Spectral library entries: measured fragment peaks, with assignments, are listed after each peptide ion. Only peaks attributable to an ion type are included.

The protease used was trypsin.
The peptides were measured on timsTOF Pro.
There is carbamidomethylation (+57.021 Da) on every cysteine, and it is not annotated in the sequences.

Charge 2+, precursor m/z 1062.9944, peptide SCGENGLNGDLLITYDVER
434.135 : 1 <b4>
518.255 : 3 <y4>
681.317 : 2 <y5>
718.280 : 2 <b7>
782.366 : 15 <y6>
832.316 : 2 <b8>
895.451 : 5 <y7>
1008.538 : 1 <y8>
1293.678 : 2 <y11>
1877.921 : 3 <y17>
2124.975 : 100 <p>
Estimated confidence: 99%

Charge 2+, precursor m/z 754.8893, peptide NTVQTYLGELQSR
216.097 : 5 <b2>
228.134 : 4 <internal VQ>
287.168 : 5 <a3>
297.153 : 11 <b3-H2O>
315.166 : 10 <b3>
329.178 : 5 <internal TVQ>
390.205 : 8 <y3>
486.268 : 6 <y4-NH3>
503.290 : 13 <y4>
526.256 : 19 <b5-H2O>
544.270 : 16 <b5>
632.339 : 16 <y5>
638.835 : 9 <y11-NH3++>
689.320 : 22 <b6-H2O>
689.354 : 100 <y6>
690.301 : 8 <b6-NH3>
707.330 : 8 <b6>
802.436 : 66 <y7>
965.506 : 49 <y8>
1066.550 : 78 <y9>
1176.598 : 24 <y10-H2O>
1194.612 : 70 <y10>
1293.679 : 9 <y11>
Estimated confidence: 99%

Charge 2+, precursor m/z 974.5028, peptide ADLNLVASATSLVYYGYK
367.193 : 9 <y3>
414.198 : 55 <b4>
456.241 : 7 <internal DLNL>
499.284 : 18 <a5>
509.268 : 14 <b5-H2O>
510.254 : 29 <b5-NH3>
527.280 : 100 <b5>
530.259 : 16 <y4>
598.356 : 10 <a6>
608.336 : 15 <b6-H2O>
609.317 : 31 <b6-NH3>
626.349 : 62 <b6>
680.358 : 25 <b7-NH3>
693.320 : 53 <y5>
697.385 : 29 <b7>
766.400 : 23 <b8-H2O>
784.412 : 8 <b8>
792.392 : 22 <y6>
837.443 : 5 <b9-H2O>
905.476 : 11 <y7>
956.495 : 13 <b10>
992.506 : 26 <y8>
1093.551 : 40 <y9>
1164.602 : 7 <y10>
1251.621 : 39 <y11>
1255.693 : 8 <b13>
1322.657 : 80 <y12>
1421.729 : 20 <y13>
Estimated confidence: 99%